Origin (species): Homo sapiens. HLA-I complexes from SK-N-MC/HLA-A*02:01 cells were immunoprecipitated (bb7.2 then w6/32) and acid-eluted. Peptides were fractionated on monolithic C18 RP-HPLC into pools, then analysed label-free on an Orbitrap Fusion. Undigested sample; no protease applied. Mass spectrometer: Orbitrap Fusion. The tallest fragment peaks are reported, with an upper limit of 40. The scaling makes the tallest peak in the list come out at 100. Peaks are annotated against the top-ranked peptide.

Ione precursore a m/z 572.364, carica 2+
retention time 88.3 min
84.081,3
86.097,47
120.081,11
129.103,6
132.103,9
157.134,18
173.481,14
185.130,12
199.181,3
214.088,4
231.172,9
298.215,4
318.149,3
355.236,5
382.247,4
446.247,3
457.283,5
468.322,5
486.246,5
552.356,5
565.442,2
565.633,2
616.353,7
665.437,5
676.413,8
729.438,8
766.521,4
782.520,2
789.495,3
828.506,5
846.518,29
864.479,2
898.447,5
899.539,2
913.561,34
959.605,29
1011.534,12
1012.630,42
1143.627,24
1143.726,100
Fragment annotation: y1+ +L = 132.103, y2+ +V = 231.172, y6+ = 676.413, y7+ +I = 789.495, y8+ +G = 846.518, y9+ +I = 959.605, b2+ +AL = 185.130, b3+ +I = 298.215, b4+ +G = 355.236, b5+ +I = 468.322, b8+ +KGL = 766.521, b9+ +M[Oxidation] = 913.561, b9++ = 457.283, b10+ +V = 1012.630, y8-CH4SO+ = 782.520, a2+ = 157.134, precursor+ = 1143.726, internal GLM[Oxidation] = 318.149, internal KGLM[Oxidation] = 446.247, K-NH3 immonium = 84.081, L/I immonium = 86.097
Proposed peptide: ALIGIKGLM[Oxidation]VL [almost certain]
Modifications: oxidation on M9
Molecular formula: C53H98N12O13S
Calculated mass: 1142.7097 Da
From protein: Nuclear pore complex protein Nup88 (NUP88, Q99567)
Position in protein: 124-134
Organism: Homo sapiens
Stretches of unproven order: A1-L2, K6-L8